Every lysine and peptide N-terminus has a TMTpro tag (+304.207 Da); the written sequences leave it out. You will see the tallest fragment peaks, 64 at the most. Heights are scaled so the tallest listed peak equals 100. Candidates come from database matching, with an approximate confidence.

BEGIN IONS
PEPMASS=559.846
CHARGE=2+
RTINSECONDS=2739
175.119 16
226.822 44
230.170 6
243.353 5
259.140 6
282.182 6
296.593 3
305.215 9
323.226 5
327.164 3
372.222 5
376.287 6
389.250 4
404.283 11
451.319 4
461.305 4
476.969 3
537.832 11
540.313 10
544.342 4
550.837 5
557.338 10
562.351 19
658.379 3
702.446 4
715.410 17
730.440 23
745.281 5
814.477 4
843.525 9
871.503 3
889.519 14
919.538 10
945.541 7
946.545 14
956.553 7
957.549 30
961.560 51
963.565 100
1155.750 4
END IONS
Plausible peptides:
- VGTPAITR [99%]
Modified residues: only the fixed ones | Elemental formula: C43[13C]7H88N12[15N]2O14 | Matched intensity: 34% | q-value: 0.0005 | Observed mass: 1117.677 Da
Peak labels:
ion	m/z
y1	175.12
y2-NH3	259.14
int PAI	282.18
whole tag	305.22
int GTPA	327.16
y3-NH3	372.22
a1	376.29
y3	389.25
b1	404.28
b2	461.31
y5-NH3	540.31
b3-H2O	544.34
precursor-H2O^2+	550.84
y5	557.34
b3	562.35
a5	702.45
y7	715.41
b5	730.44
b6	843.53

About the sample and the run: Digestion: trypsin. Spectra from Orbitrap Fusion Lumos.